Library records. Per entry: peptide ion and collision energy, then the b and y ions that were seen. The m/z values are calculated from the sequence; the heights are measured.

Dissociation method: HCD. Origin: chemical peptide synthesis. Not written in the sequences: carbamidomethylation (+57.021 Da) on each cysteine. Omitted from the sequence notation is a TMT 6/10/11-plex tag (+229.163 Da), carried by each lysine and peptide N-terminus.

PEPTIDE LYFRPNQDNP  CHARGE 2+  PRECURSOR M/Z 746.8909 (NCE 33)
* 116.071:6 y1
* 230.114:2 y2
* 343.254:12 b1
* 506.318:7 b2
* 510.795:3 b6 2+
* 574.824:3 b7 2+
* 632.338:100 b8 2+
* 653.386:4 b3
* 684.295:3 y6
* 689.359:33 b9 2+
* 809.487:3 b4
* 840.396:1 y7
* 987.464:3 y8
* 1020.583:1 b6
* 1150.528:9 y9
* 1377.711:2 b9

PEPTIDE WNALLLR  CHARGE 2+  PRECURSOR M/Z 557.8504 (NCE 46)
* 175.119:89 y1
* 288.203:9 y2
* 401.287:7 y3
* 416.250:17 b1
* 514.371:5 y4
* 530.292:79 b2
* 585.408:6 y5
* 601.330:100 b3
* 699.451:11 y6
* 714.414:48 b4
* 827.498:7 b5

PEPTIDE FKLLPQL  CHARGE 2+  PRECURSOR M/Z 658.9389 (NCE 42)
* 132.102:3 y1
* 260.160:14 y2
* 357.213:36 y3
* 377.239:23 b1
* 480.836:100 b4 2+
* 529.362:5 b5 2+
* 593.392:14 b6 2+
* 734.497:48 b2
* 847.581:34 b3
* 960.665:17 b4

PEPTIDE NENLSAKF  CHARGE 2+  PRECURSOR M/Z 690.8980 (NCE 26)
* 344.213:24 b1
* 473.256:44 b2
* 523.344:19 y2
* 587.299:26 b3
* 594.381:25 y3
* 608.359:100 b7 2+
* 681.413:44 y4
* 700.383:31 b4
* 787.415:15 b5
* 794.497:14 y5
* 858.452:12 b6
* 908.540:27 y6
* 1037.583:15 y7

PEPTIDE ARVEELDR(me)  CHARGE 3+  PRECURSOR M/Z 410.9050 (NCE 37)
* 189.135:100 y1
* 229.158:17 b2 2+
* 278.692:3 b3 2+
* 301.207:13 b1
* 304.162:19 y2
* 343.213:11 b4 2+
* 407.735:20 b5 2+
* 417.246:30 y3
* 464.277:22 b6 2+
* 521.790:26 b7 2+
* 546.288:32 y4
* 675.331:17 y5
* 774.399:14 y6